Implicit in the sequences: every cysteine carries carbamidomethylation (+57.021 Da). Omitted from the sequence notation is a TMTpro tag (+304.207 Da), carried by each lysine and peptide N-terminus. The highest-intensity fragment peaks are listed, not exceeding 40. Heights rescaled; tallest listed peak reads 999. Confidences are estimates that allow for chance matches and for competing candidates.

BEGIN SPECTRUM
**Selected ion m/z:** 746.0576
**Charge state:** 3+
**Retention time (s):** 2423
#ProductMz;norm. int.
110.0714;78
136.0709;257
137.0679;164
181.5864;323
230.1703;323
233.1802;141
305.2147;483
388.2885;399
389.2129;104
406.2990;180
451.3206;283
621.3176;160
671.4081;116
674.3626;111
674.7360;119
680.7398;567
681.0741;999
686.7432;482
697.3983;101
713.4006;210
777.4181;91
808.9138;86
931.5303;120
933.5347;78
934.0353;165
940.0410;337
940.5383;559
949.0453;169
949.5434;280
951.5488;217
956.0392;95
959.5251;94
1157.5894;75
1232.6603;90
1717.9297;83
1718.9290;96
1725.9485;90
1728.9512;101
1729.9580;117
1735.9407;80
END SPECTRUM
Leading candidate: SNDRLS[Phospho]ES[Phospho]KK (0.90)
Mods: phosphorylation on S6 and phosphorylation on S8 | Calculated monoisotopic mass: 2235.1483 Da | Error: +1.2 ppm | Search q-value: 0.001 | Protein: Serine/arginine-rich splicing factor 4 (PF3D7_1022400, Q8IJI0) | Residues: 410-419 | Measured neutral mass: 2235.151 Da | Order not shown by the fragments: S1-D3, L5-K9
Assigned peaks:
- y1, 451.3206
- b3, 621.3176
- b4, 777.4181
- b4++, 389.2129
- b6-H3PO4, 959.5251
- precursor-H3PO4+++, 713.4006
- whole tag, 305.2147

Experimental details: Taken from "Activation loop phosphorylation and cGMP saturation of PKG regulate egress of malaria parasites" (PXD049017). The sample was obtained from Plasmodium falciparum 3D7. The study examines how stimulation loop phosphorylation (T695) and cGMP binding regulate the Plasmodium falciparum cGMP-dependent protein kinase PKG during egress. Schizonts from a PKG-GFP control line and rapamycin-treated T695A and T695E mutant lines were synchronised with compound 2, released for 15 minutes, and profiled by TMTpro 18-plex phosphoproteomics. All conditions are mixed in each run. The sample: strain: 3D7; material: schizonts; treatment: compound 2 for 2 h then washout for 15 min; extract: phosphopeptides (SMOAC TiO2 and Fe-NTA), high pH reversed-phase fraction; tmt mix: PKG-GFP control, pkg T695A and pkg T695E lines (rapamycin treated), 3 biological x 2 technical replicates; fraction: 4. Enzymatic digestion was performed using trypsin. MS2 spectra: HCD, acquired on Orbitrap Eclipse.